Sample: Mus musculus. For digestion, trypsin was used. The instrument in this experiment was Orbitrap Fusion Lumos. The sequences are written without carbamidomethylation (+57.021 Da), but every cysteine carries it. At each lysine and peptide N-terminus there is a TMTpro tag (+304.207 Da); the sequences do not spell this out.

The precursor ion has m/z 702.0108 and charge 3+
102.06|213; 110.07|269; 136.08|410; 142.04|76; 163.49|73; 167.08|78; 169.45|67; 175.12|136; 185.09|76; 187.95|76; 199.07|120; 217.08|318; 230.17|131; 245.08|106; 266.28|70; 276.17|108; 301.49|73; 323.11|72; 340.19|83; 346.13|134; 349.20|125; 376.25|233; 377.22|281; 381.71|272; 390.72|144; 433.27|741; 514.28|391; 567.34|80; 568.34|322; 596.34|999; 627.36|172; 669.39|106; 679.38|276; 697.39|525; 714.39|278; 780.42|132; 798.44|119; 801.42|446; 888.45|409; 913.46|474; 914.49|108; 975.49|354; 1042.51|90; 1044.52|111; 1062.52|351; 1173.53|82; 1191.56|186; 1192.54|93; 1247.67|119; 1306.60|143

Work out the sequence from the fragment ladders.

For the precursor at m/z 702.0108 in charge state 3+, the neutral mass is 2103.011 Da.

y ions read from the C-terminal end; the starting point is water plus a proton (19.018):
y1 175.12: +156.10 = R
y2 276.17: +101.05 = T
y3 377.22: +101.05 = T
y4 514.28: +137.06 = H
y5 627.36: +113.08 = L/I
y6 714.39: +87.03 = S
y7 801.42: +87.03 = S
y8 888.45: +87.03 = S
y9 975.49: +87.04 = S
y10 1062.52: +87.03 = S
y11 1191.56: +129.04 = E
y12 1306.60: +115.04 = D
From the final y ion to the whole peptide (MH+): 797.42 = residues not identified by this step

b series, read from the N-terminus, starting from a proton (1.007):
b1 376.25: +375.24 = A with the terminal +304.21
b2 433.27: +57.02 = G
b3 596.34: +163.07 = Y
b4 697.39: +101.05 = T
b5 798.44: +101.05 = T
b6 913.46: +115.02 = D
b7 1042.51: +129.05 = E

Peptide matched to the spectrum: AGYTTDESSSSSLHTTR, computed mass 2103.004 Da. The ladders do not distinguish L from I.

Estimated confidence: firm, 99%
Fragment ions:
* 596.34 = b3
* 433.27 = b2
* 697.39 = b4
* 913.46 = b6
* 801.42 = y7
* 136.08 = imm(Y)
* 888.45 = y8
* 514.28 = y4
* 975.49 = y9
* 1062.52 = y10
* 568.34 = a3
* 217.08 = internal-TD
* 377.22 = y3
* 714.39 = y6
* 679.38 = b4-H2O
* 110.07 = imm(H)
* 376.25 = b1
* 102.06 = imm(E)
* 1191.56 = y11
* 627.36 = y5
* 1306.60 = y12
* 175.12 = y1
* 346.13 = internal-TDE
* 780.42 = b5-H2O
* 199.07 = internal-TD-H2O
* 798.44 = b5
* 1044.52 = y10-H2O
* 276.17 = y2
* 245.08 = internal-DE
* 669.39 = a4
* 1042.51 = b7